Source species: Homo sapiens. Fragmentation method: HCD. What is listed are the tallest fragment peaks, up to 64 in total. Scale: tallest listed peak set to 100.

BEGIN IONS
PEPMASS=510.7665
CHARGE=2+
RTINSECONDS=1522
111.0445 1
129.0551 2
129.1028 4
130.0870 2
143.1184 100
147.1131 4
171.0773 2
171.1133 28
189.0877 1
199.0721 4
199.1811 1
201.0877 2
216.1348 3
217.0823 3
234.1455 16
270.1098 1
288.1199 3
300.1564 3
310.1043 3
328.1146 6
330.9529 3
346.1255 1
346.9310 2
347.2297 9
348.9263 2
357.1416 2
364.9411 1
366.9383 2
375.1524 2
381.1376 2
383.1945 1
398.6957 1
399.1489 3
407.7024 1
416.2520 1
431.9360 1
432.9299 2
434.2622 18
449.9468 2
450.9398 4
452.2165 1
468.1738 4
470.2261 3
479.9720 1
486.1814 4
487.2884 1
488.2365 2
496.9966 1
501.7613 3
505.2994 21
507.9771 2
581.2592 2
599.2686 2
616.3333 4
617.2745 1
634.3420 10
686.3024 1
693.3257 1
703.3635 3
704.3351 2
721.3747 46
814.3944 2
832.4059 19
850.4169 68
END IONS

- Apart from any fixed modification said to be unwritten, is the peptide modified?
  No.

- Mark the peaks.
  {"129.1028": "y1-18", "130.0870": "y1-17", "143.1184": "a2", "147.1131": "y1", "171.1133": "b2", "189.0877": "internal ES-28", "199.0721": "internal ES-18", "201.0877": "internal EA", "216.1348": "y2-18", "217.0823": "internal ES", "234.1455": "y2", "270.1098": "internal SEA-18", "288.1199": "internal SEA", "300.1564": "b3", "328.1146": "internal ESE-18", "346.1255": "internal ESE", "347.2297": "y3", "375.1524": "internal SEAS", "416.2520": "y4-18", "434.2622": "y4", "487.2884": "y5-18", "501.7613": "precursor-18(2+)", "505.2994": "y5", "616.3333": "y6-18", "634.3420": "y6", "703.3635": "y7-18", "721.3747": "y7", "832.4059": "y8-18", "850.4169": "y8"}

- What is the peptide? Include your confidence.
  1. GIESEASLSK (near certain, 99%)

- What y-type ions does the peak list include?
  y1, y2, y3, y4, y5, y6, y7 and y8.

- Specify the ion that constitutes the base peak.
  It is a2 at m/z 143.1184: the first 2 residues (GI), charge 1+, minus CO.

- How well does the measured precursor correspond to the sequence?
  Error +4.8 ppm vs. calculated m/z 510.7640.

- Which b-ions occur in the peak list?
  b2 and b3.